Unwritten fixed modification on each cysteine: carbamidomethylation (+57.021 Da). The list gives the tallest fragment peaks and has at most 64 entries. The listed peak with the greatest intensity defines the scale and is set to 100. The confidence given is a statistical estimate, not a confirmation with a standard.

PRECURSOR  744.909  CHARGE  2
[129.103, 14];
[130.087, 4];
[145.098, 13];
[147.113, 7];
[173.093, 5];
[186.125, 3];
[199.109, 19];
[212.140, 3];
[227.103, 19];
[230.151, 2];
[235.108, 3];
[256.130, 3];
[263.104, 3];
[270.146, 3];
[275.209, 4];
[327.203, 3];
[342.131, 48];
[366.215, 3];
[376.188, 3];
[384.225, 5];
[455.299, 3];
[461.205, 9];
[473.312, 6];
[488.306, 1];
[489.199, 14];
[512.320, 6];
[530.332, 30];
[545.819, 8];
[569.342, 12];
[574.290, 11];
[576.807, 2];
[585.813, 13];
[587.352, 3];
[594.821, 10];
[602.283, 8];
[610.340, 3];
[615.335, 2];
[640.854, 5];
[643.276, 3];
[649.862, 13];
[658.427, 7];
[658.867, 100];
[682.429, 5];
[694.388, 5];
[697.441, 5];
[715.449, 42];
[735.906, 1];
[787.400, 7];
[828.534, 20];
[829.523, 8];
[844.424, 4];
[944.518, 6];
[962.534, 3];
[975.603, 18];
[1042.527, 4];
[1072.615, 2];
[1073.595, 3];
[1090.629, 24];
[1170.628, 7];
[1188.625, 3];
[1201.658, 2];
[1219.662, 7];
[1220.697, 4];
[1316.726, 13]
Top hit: TAPEDFLGKGPTKK - almost certain, 99%
Mods: none
Chemical formula: C67H109N17O21
Matched intensity: 80%
Bonds covered: 12 of 13
Protein match: THO complex subunit 1 (THOC1, Q96FV9)
Observed mass: 1487.803 Da
Stretches of unproven order: P11-T12
Fragment matches:
m/z 658.867: y12^2
m/z 342.131: int PED
m/z 715.449: y7
m/z 530.332: y5
m/z 1090.629: y10
m/z 828.534: y8
m/z 227.103: int PE
m/z 199.109: int PT
m/z 975.603: y9
m/z 129.103: y1-18
m/z 489.199: int PEDF
m/z 649.862: y12-18^2
m/z 145.098: a2
m/z 1316.726: y12
m/z 602.283: int PEDFL
m/z 545.819: y10^2
m/z 658.427: y6
m/z 147.113: y1
m/z 512.320: y5-18
m/z 473.312: y4
m/z 173.093: b2
m/z 697.441: y7-18
m/z 384.225: int KGPT
m/z 694.388: y13^2
m/z 130.087: y1-17
m/z 275.209: y2
m/z 327.203: int PTK
m/z 610.340: y11^2
m/z 1073.595: y10-17
m/z 270.146: b3
m/z 376.188: int DFL
m/z 212.140: int TK-18
m/z 643.276: b6-18
m/z 235.108: int DF-28
m/z 263.104: int DF
m/z 256.130: int GPT
m/z 186.125: int GK
m/z 455.299: y4-18
m/z 1072.615: y10-18
m/z 230.151: int TK
m/z 1201.658: y11-18
m/z 488.306: y9^2
m/z 735.906: parent-18^2

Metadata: In terms of species, the sample is from Homo sapiens. The peptides result from digestion with trypsin. Fragmented using HCD.